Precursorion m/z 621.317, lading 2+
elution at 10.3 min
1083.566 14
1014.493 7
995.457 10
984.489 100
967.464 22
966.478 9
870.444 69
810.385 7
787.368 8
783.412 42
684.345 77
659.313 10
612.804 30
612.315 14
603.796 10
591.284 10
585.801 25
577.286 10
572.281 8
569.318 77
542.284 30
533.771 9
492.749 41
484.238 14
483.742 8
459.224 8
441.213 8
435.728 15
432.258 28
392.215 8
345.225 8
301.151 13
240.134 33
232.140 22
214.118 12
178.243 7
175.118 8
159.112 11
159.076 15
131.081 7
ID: ASVNSVDHSIGR (confidence 99%)
PTMs: none | Calculated mass: 1240.6160 Da | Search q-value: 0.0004 | Protein: Photosystem I reaction center subunit II (psaD, M9PRS0) | Location: 114-125 | Neutral mass: 1240.619 Da
Peak identities:
1083.566 14 (y10)
1014.493 7 (unassigned)
995.457 10 (unassigned)
984.489 100 (y9)
967.464 22 (y9-NH3)
966.478 9 (y9-H2O)
870.444 69 (y8)
810.385 7 (b8)
787.368 8 (unassigned)
783.412 42 (y7)
684.345 77 (y6)
659.313 10 (unassigned)
612.804 30 (prec-NH3^2+)
612.315 14 (prec-H2O^2+)
603.796 10 (unassigned)
591.284 10 (unassigned)
585.801 25 (y11^2+)
577.286 10 (y11-NH3^2+)
572.281 8 (unassigned)
569.318 77 (y5)
542.284 30 (y10^2+)
533.771 9 (y10-NH3^2+)
492.749 41 (y9^2+)
484.238 14 (y9-NH3^2+)
483.742 8 (y9-H2O^2+)
459.224 8 (b5)
441.213 8 (b5-H2O)
435.728 15 (y8^2+)
432.258 28 (y4)
392.215 8 (y7^2+)
345.225 8 (y3)
301.151 13 (int SVN)
240.134 33 (b3-H2O)
232.140 22 (y2)
214.118 12 (int VN)
178.243 7 (unassigned)
175.118 8 (y1)
159.112 11 (unassigned)
159.076 15 (b2)
131.081 7 (a2)

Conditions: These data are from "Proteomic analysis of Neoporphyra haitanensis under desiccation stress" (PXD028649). The sample was prepared from Pyropia haitanensis. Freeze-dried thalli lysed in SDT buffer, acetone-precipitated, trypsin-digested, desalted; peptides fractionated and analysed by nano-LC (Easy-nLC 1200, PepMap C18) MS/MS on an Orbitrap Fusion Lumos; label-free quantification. Recorded for this sample: material: thalli; treatment: desiccation to 5% relative water content. Cleaved with trypsin. For these measurements the instrument was Orbitrap Fusion Lumos and fragmentation was done by HCD.